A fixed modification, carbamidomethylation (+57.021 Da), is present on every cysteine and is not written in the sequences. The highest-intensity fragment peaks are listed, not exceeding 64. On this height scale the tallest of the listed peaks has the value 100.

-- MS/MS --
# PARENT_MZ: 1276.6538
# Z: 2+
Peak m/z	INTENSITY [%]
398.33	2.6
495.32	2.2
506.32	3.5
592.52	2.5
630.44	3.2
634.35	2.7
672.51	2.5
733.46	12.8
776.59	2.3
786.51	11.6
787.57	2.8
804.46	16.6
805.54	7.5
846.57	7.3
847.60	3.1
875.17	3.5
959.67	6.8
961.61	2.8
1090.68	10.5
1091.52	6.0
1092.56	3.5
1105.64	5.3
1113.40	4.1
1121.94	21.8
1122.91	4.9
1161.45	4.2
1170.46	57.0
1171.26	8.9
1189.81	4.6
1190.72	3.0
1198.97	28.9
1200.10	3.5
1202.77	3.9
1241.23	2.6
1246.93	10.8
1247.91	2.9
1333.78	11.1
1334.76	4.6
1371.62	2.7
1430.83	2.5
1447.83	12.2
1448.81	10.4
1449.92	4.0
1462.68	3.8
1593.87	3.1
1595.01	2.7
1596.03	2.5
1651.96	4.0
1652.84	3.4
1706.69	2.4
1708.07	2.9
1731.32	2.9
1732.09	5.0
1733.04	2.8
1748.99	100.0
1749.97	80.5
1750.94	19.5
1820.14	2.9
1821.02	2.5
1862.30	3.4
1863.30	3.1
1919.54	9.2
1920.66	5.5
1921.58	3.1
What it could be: {"VGGPPPEGLPGFNSGVMLLNLEAMR": "99%"}
Modified residues: none
Calculated monoisotopic mass: 2551.2927 Da
Mass error: +0.1 ppm
Bond coverage: 15 of 24
Protein: Xyloside xylosyltransferase 1 (XXYLT1, Q8NBI6)
Species: Homo sapiens
Residues whose order the peaks leave open: V1-G2, P5-E7, G8-L9, G11-F12, N20-L21, E22-R25
Peak identities: 506.32 y4; 634.35 b7; 733.46 y6; 776.59 a9; 786.51 b9-H2O; 787.57 b9-H2O 13C; 804.46 b9; 805.54 b9 13C; 846.57 y7; 847.60 y7 13C; 875.17 y16++; 959.67 y8; 1090.68 y9; 1091.52 y9 13C; 1105.64 b12; 1121.94 y21++; 1170.46 y22++; 1189.81 y10; 1190.72 y10 13C; 1198.97 y23++; 1202.77 b13-NH3; 1246.93 y11; 1247.91 y11 13C; 1333.78 y12; 1334.76 y12 13C; 1430.83 y13-NH3; 1447.83 y13; 1448.81 y13 13C; 1462.68 b16; 1593.87 b17; 1651.96 y15; 1652.84 y15 13C; 1748.99 y16; 1749.97 y16 13C; 1820.14 b19; 1821.02 b19 13C

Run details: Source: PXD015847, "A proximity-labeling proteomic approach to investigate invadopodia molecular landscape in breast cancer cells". The sample is from Homo sapiens. Recorded for this sample: strain: MDA-MB-231; material: cells; extract: avidin pulldown of biotinylated proteins. Digestion of the proteins employed trypsin. Spectra from LTQ Orbitrap Velos. The fragment scans are low resolution (about ±0.5 m/z).